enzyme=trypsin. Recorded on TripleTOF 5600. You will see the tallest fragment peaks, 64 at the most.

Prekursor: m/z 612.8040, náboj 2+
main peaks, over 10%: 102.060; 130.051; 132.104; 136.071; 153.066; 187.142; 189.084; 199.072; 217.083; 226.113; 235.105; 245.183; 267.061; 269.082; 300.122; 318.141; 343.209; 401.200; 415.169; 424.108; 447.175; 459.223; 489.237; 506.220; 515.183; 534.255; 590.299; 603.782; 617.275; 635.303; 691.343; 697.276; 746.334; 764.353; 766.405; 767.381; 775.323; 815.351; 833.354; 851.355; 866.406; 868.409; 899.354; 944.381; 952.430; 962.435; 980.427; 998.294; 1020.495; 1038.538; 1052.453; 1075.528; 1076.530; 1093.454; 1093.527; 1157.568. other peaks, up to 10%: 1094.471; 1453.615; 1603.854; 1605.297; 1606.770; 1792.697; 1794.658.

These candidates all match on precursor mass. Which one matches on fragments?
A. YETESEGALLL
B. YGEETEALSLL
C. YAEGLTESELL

C fits best.

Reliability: high, 99%
Labelled peaks: 132.10 y1 +L; 245.18 y2 +L; 590.30 y5 +ESE; 691.34 y6 +T; 235.11 b2 +YA; 534.26 b5 +EGL; 635.30 b6 +T; 764.35 b7 +E; 980.43 b9 +SE; 746.33 b7-H2O; 833.35 b8-H2O; 952.43 a9; 401.20 internal EGLT; 447.18 internal TESE